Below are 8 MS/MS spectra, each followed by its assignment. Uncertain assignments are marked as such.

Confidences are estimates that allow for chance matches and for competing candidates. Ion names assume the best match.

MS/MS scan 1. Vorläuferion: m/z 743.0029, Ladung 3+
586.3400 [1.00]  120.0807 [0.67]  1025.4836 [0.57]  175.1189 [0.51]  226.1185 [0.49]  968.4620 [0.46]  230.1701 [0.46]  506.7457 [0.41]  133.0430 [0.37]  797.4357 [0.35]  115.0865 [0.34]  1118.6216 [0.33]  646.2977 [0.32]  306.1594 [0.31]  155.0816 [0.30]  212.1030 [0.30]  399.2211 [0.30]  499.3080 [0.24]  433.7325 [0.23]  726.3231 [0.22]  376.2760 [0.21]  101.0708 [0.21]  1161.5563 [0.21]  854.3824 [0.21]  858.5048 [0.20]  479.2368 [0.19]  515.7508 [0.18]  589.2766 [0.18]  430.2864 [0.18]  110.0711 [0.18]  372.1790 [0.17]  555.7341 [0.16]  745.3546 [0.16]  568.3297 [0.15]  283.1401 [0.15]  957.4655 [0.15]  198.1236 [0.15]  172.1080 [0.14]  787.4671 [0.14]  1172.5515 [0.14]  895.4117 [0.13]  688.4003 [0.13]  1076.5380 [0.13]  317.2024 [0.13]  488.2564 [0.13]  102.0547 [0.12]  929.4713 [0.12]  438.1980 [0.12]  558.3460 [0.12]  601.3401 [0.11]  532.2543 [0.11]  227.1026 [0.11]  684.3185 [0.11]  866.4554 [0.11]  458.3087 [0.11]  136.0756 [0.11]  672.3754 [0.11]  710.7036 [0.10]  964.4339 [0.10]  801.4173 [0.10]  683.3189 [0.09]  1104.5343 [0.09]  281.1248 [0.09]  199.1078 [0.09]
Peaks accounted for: 101.0708 = Imm-Q, 102.0547 = Imm-E, 120.0807 = Imm-F, 133.0430 = Imm-C(cam), 155.0816 = int(GP), 175.1189 = y1, 198.1236 = int(PQ-CO), 199.1078 = int(PE-CO), 212.1030 = int(PN), 226.1185 = int(PQ), 227.1026 = int(PE), 230.1701 = tag ion, 283.1401 = int(GPQ), 306.1594 = y2, 317.2024 = b1, 372.1790 = y7(2+), 430.2864 = b2, 438.1980 = int(PGGPE), 499.3080 = b3-H3PO4, 532.2543 = y4, 586.3400 = b4-H3PO4, 589.2766 = y5, 646.2977 = y6, 684.3185 = b4, 726.3231 = y7-NH3, 797.4357 = b6-H3PO4, 854.3824 = y8-NH3, 895.4117 = b6, 957.4655 = b7-H3PO4, 968.4620 = y9, 1025.4836 = y10, 1104.5343 = b8-H3PO4, 1161.5563 = b9-H3PO4, 1172.5515 = y11
Assignment: (tmt)-SLS(ph)SPNC(cam)FGPQPGGPEMR
Certainty: 0.55
Lower-ranked matches: (tmt)-SLSS(ph)PNC(cam)FGPQPGGPEMR (prob. 0.45)
Same sequence; the site is what is uncertain.

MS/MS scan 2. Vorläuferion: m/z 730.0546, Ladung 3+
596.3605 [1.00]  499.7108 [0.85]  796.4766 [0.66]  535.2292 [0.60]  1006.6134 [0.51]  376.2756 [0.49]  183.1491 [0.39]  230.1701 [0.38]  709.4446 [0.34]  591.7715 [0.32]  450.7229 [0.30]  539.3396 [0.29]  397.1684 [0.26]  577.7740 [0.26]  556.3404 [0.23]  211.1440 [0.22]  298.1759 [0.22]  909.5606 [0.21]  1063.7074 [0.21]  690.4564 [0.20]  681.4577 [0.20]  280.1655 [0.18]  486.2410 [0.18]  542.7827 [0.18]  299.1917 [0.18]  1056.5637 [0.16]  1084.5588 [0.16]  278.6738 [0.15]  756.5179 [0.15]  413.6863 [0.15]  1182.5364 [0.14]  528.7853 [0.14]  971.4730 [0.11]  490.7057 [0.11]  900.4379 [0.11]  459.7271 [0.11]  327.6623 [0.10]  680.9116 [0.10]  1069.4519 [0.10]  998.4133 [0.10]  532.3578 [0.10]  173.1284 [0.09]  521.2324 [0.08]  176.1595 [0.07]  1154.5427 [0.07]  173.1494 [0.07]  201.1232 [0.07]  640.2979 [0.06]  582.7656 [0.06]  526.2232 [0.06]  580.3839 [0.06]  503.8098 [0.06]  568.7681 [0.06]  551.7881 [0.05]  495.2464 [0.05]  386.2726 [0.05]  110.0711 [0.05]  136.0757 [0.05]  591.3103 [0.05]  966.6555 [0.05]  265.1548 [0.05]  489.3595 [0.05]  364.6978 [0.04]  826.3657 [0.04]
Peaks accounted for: 136.0757 = Imm-Y, 173.1284 = int(LS-CO), 183.1491 = int(LP-CO), 201.1232 = int(LS), 211.1440 = int(LP), 230.1701 = tag ion, 278.6738 = b3-H3PO4(2+), 280.1655 = int(PLS-H2O), 298.1759 = int(PLS), 327.6623 = b3(2+), 364.6978 = b5-H3PO4(2+), 376.2756 = y1, 386.2726 = b1, 413.6863 = b5(2+), 450.7229 = b7-H3PO4(2+), 486.2410 = b8-H3PO4(2+), 490.7057 = b7-H2O(2+), 499.7108 = b7(2+), 503.8098 = y7(2+), 526.2232 = b8-H2O(2+), 535.2292 = b8(2+), 539.3396 = y2, 542.7827 = b9-H3PO4(2+), 556.3404 = b3-H3PO4, 582.7656 = b9-H2O(2+), 591.3103 = b10-H3PO4(2+), 591.7715 = b9(2+), 596.3605 = y3, 640.2979 = b10(2+), 709.4446 = y4, 796.4766 = y5, 826.3657 = b5, 900.4379 = b7-H3PO4, 909.5606 = y6, 971.4730 = b8-H3PO4, 998.4133 = b7, 1006.6134 = y7, 1069.4519 = b8, 1084.5588 = b9-H3PO4, 1154.5427 = a9, 1182.5364 = b9
Assignment: (tmt)-RS(ph)TGDGDALPLSLGYK(tmt)
Certainty: 0.55
Lower-ranked matches: (tmt)-RST(ph)GDGDALPLSLGYK(tmt) (prob. 0.40)
Same sequence; the site is what is uncertain.

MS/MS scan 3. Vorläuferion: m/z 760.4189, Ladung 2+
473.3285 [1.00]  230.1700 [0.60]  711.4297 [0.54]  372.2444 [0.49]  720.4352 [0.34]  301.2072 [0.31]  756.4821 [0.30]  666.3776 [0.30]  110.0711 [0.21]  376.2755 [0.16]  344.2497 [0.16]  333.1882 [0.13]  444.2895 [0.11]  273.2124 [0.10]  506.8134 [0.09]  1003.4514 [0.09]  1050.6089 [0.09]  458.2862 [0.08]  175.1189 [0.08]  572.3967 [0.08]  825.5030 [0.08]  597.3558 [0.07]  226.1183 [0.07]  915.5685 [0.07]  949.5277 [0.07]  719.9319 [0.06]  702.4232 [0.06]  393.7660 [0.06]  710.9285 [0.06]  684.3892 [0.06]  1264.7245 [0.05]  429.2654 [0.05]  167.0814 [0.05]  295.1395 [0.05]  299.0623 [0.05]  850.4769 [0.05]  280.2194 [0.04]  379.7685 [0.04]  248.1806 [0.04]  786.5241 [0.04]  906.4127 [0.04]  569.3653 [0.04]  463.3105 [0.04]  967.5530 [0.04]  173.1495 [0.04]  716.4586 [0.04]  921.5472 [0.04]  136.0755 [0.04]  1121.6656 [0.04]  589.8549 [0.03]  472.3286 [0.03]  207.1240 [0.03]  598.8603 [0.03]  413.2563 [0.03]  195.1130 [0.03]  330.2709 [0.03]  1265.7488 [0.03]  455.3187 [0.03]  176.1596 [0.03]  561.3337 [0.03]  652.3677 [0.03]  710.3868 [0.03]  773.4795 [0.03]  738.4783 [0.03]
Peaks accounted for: 226.1183 = int(PQ), 230.1700 = tag ion, 273.2124 = a1, 301.2072 = b1, 344.2497 = a2, 372.2444 = b2, 376.2755 = y1, 413.2563 = y6-H3PO4(2+), 455.3187 = y2-H2O, 473.3285 = y2, 561.3337 = y9-H3PO4(2+), 572.3967 = y3, 597.3558 = b4, 666.3776 = b5-H3PO4, 711.4297 = p-H3PO4(2+), 738.4783 = y5-H2O, 756.4821 = y5, 825.5030 = y6-H3PO4, 949.5277 = b8-H3PO4, 1050.6089 = y8-H3PO4
Assignment: (tmt)-AAPQS(ph)PSVPK(tmt)
Certainty: 0.95
Precursor error: +1.3 ppm
Share of listed intensity explained: 63%
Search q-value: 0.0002

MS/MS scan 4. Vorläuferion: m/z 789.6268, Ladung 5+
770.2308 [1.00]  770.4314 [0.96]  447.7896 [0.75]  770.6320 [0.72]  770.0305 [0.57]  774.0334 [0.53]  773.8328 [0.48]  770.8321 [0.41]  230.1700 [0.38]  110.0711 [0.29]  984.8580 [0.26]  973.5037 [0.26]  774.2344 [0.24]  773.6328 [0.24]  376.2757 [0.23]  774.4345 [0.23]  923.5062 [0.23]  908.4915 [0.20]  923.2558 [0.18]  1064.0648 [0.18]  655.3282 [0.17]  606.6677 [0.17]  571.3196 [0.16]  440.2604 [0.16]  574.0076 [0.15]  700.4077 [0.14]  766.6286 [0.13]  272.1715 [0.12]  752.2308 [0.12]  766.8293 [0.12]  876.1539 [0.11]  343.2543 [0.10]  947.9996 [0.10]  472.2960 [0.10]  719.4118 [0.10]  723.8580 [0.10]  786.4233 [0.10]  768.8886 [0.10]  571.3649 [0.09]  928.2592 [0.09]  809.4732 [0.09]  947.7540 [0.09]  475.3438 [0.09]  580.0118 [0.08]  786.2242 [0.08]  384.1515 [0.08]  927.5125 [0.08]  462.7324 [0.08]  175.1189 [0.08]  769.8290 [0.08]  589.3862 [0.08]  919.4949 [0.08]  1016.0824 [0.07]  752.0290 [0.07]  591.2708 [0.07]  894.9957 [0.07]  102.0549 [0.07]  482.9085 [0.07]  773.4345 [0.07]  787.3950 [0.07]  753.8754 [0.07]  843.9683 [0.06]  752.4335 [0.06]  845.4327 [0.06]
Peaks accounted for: 102.0549 = Imm-E, 175.1189 = y1, 230.1700 = tag ion, 272.1715 = y2, 343.2543 = b1, 440.2604 = y4, 447.7896 = y6(2+), 472.2960 = b2, 571.3649 = b3, 606.6677 = y12(3+), 700.4077 = b4, 770.0305 = p-H3PO4(5+), 770.2308 = p-H3PO4(5+) M+1, 770.4314 = p-H3PO4(5+) M+2, 770.6320 = p-H3PO4(5+) M+3, 786.2242 = p-NH3(5+), 786.4233 = p-NH3(5+) M+1, 843.9683 = b11(2+), 876.1539 = b18(3+), 908.4915 = b12(2+), 973.5037 = b7, 1016.0824 = y15-H3PO4(2+), 1064.0648 = b15(2+)
Assignment: (tmt)-IEVEASDLENK(tmt)EPVDAAK(tmt)PC(cam)S(ph)PK(tmt)PAPR
Certainty: 0.99
Precursor error: +1.0 ppm
Share of listed intensity explained: 52%
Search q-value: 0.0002

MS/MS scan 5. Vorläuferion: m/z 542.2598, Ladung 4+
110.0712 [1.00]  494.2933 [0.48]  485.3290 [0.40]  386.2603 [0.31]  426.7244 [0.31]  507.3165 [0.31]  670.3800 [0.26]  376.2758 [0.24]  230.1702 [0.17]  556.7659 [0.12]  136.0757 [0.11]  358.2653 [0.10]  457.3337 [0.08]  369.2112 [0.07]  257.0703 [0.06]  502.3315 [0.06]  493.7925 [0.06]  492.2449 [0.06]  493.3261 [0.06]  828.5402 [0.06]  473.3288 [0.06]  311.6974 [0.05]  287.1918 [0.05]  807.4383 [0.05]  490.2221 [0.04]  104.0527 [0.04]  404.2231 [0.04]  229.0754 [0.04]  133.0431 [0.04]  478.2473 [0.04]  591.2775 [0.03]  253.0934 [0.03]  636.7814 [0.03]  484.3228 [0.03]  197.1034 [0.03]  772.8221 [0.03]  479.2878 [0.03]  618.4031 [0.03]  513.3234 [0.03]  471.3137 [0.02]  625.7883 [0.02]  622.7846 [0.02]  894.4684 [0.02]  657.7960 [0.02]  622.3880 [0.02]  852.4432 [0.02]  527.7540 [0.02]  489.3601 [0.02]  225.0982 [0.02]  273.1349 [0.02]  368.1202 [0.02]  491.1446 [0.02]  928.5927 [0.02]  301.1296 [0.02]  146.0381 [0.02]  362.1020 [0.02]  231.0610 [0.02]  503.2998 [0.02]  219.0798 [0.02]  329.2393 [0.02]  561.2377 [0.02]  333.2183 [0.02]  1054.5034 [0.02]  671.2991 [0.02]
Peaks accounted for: 104.0527 = Imm-M, 110.0712 = Imm-H, 133.0431 = Imm-C(cam), 136.0757 = Imm-Y, 197.1034 = int(SH-CO), 225.0982 = int(SH), 230.1702 = tag ion, 231.0610 = int(DD), 253.0934 = int(HD), 273.1349 = int(HY-CO), 287.1918 = b1, 301.1296 = int(HY), 311.6974 = b4(2+), 358.2653 = a2, 362.1020 = int(DDM), 368.1202 = int(HDD), 369.2112 = b5(2+), 376.2758 = y1, 386.2603 = b2, 404.2231 = y4(2+), 426.7244 = b6(2+), 457.3337 = a3, 485.3290 = b3, 491.1446 = int(DDME), 492.2449 = b7(2+), 507.3165 = y2, 527.7540 = y6(2+), 556.7659 = b8(2+), 561.2377 = y11(3+), 622.3880 = b4, 636.7814 = b9(2+), 657.7960 = y8(2+), 670.3800 = y3, 772.8221 = y10(2+), 807.4383 = y4, 852.4432 = b6, 894.4684 = y5, 1054.5034 = y6
Assignment: (tmt)-GVVHDDMEC(cam)SHYMK(tmt)
Certainty: 0.99
Precursor error: -0.4 ppm
Share of listed intensity explained: 76%
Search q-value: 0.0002

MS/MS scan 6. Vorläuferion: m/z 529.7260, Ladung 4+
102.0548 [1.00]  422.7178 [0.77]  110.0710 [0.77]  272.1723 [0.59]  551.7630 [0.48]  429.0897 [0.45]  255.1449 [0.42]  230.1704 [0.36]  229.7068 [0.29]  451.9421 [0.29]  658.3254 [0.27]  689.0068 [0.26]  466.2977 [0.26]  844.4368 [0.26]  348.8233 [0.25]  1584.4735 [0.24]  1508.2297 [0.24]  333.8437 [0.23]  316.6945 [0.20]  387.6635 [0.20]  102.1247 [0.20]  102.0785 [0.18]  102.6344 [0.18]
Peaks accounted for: 102.0548 = Imm-E, 110.0710 = Imm-H, 230.1704 = tag ion, 255.1449 = y2-NH3, 272.1723 = y2, 422.7178 = b6-H3PO4(2+), 466.2977 = b2, 551.7630 = b8-H3PO4(2+), 658.3254 = y5, 844.4368 = b6-H3PO4
Assignment: (tmt)-VHGHS(ph)DEEEEEEQPR
Certainty: 0.90
Precursor error: +0.2 ppm
Share of listed intensity explained: 62%
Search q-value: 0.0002

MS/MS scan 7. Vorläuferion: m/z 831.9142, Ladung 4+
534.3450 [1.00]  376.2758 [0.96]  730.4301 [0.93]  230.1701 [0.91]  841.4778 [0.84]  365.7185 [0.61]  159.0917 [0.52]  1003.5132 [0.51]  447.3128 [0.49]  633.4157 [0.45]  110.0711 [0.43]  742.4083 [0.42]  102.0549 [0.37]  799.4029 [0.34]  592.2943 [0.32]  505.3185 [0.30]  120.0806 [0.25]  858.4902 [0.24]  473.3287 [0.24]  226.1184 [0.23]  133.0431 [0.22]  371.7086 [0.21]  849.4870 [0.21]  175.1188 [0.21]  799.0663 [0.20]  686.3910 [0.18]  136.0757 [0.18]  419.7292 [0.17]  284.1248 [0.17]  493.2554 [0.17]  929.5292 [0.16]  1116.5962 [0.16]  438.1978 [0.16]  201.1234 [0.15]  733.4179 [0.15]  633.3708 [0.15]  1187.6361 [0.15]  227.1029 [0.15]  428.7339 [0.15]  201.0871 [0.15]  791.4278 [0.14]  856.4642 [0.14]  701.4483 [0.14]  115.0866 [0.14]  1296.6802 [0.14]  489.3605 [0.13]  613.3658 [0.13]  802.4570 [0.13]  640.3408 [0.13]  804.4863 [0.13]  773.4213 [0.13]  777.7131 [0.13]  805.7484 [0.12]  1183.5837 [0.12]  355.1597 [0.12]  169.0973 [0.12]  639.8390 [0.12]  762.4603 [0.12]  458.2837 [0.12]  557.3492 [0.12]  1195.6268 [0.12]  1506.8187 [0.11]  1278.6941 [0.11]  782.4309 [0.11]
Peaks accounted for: 102.0549 = Imm-E, 110.0711 = Imm-H, 120.0806 = Imm-F, 133.0431 = Imm-C(cam), 159.0917 = Imm-W, 201.0871 = int(AE), 201.1234 = int(VT), 227.1029 = int(PE), 230.1701 = tag ion, 284.1248 = int(PEG), 355.1597 = int(PEGA), 371.7086 = b4(2+), 376.2758 = y1, 447.3128 = y2, 534.3450 = y3, 592.2943 = y9(2+), 613.3658 = b3, 633.4157 = y4, 639.8390 = b10-H2O(2+), 640.3408 = b10-H2O(2+) M+1, 742.4083 = b4, 762.4603 = y5, 841.4778 = b5, 849.4870 = y6, 1183.5837 = y9, 1195.6268 = b9, 1296.6802 = b10
Assignment: (tmt)-HFVEVPEGATWAEVTVC(cam)SC(cam)SSEVSAK(tmt)
Certainty: 0.90
Precursor error: +2.1 ppm
Share of listed intensity explained: 55%
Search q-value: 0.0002

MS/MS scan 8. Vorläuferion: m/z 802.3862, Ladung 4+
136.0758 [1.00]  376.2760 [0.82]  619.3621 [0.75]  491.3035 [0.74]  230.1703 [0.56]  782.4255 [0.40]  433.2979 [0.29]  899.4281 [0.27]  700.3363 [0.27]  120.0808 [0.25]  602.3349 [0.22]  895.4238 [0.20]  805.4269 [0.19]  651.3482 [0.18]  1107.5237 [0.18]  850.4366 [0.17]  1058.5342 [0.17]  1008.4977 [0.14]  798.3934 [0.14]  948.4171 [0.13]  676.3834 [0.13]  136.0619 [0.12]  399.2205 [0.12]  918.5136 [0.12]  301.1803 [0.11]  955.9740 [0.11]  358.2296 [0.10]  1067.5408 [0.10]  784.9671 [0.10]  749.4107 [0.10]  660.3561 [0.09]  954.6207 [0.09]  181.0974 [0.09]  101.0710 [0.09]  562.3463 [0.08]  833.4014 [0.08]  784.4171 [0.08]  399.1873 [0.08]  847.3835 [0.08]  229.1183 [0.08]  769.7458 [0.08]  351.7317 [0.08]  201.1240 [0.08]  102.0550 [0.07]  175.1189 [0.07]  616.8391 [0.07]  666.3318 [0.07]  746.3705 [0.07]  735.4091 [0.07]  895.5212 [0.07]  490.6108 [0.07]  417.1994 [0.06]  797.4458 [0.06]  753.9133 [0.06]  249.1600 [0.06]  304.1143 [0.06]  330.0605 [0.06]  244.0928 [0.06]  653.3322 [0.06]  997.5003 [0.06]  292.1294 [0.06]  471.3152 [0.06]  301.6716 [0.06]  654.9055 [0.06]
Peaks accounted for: 101.0710 = Imm-Q, 102.0550 = Imm-E, 120.0808 = Imm-F, 136.0758 = Imm-Y, 201.1240 = int(DL-CO), 229.1183 = int(DL), 230.1703 = tag ion, 244.0928 = int(QD), 292.1294 = int(YQ), 301.1803 = y3-H2O(2+), 301.6716 = y3-NH3(2+), 304.1143 = int(TSD), 358.2296 = b1, 376.2760 = y1, 399.1873 = int(PVSD), 417.1994 = int(SDLT), 491.3035 = y2, 602.3349 = y3-NH3, 616.8391 = b7-H3PO4(2+), 619.3621 = y3, 700.3363 = b8-H3PO4(2+), 746.3705 = b5-H3PO4, 782.4255 = y4, 798.3934 = b10-H3PO4(2+), 847.3835 = b10(2+), 899.4281 = b12-H3PO4(2+), 948.4171 = b12(2+), 955.9740 = b13-H3PO4(2+), 1107.5237 = b16-H3PO4(2+)
Assignment: (tmt)-QGFS(ph)DK(tmt)ES(ph)PVSDLTSDLYQDK(tmt)
Certainty: 0.95
Precursor error: +2.5 ppm
Share of listed intensity explained: 66%

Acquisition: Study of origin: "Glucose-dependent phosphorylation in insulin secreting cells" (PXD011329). organism=Rattus norvegicus. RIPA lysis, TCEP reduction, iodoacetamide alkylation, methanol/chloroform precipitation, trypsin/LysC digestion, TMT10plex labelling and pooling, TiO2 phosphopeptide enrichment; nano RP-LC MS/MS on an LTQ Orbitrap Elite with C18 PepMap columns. Digest: trypsin. Spectra from LTQ Orbitrap Elite.